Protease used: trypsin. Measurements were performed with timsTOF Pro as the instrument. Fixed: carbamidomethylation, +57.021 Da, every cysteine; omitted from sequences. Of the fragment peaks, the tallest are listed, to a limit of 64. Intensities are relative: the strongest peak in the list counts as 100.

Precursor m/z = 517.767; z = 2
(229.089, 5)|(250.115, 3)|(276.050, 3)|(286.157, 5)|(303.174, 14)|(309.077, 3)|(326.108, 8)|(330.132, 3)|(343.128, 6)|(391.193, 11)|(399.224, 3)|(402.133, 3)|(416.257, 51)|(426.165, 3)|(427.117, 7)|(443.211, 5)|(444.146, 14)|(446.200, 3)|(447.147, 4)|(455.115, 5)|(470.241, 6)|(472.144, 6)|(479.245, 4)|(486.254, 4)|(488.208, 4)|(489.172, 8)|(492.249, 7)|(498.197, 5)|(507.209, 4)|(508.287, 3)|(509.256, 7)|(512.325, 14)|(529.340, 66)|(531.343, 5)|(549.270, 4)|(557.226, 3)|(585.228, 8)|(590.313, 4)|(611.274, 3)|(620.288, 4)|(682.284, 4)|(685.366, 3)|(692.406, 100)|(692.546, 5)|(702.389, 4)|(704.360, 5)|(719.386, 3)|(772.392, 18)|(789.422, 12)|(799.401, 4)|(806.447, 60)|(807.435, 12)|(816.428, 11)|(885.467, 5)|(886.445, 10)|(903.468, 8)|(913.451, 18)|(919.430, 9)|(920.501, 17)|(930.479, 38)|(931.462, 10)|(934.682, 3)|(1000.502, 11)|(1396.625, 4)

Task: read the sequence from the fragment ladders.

The neutral mass of the precursor (m/z 517.767, 2+) is 1033.519 Da.

Reading the y ions from the C-terminus, with water plus a proton (19.018) as the start:
y2 303.174: +284.156 = a gap that could be Q + R
y3 416.257: +113.083 = L/I
y4 529.340: +113.083 = L/I
y5 692.406: +163.066 = Y
y6 806.447: +114.041 = N
y7 920.501: +114.054 = N
The last y ion falls 114.03 short of MH+, which corresponds to N

b series read N-terminus first; origin at a proton (1.007):
b2 229.089: +228.082 = a gap that could be M + P, or N + N
b3 343.128: +114.039 = N

Together the steps give NNNYLL[284.156 Da], with each open stretch written as its mass. Each L may be isoleucine.

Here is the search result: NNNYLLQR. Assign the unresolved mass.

284.156 = QR (calculated 284.160)
Total: 1033.530 Da calculated, 1033.519 Da from the precursor.

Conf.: 99%
Ions assigned: 229.09 = b2 | 303.17 = y2 | 326.11 = b3-17 | 343.13 = b3 | 391.19 = int(NYL) | 399.22 = y3-17 | 416.26 = y3 | 489.17 = b4-17 | 509.26 = p-17^2+ | 512.33 = y4-17 | 529.34 = y4 | 692.41 = y5 | 789.42 = y6-17 | 806.45 = y6 | 903.47 = y7-17 | 920.50 = y7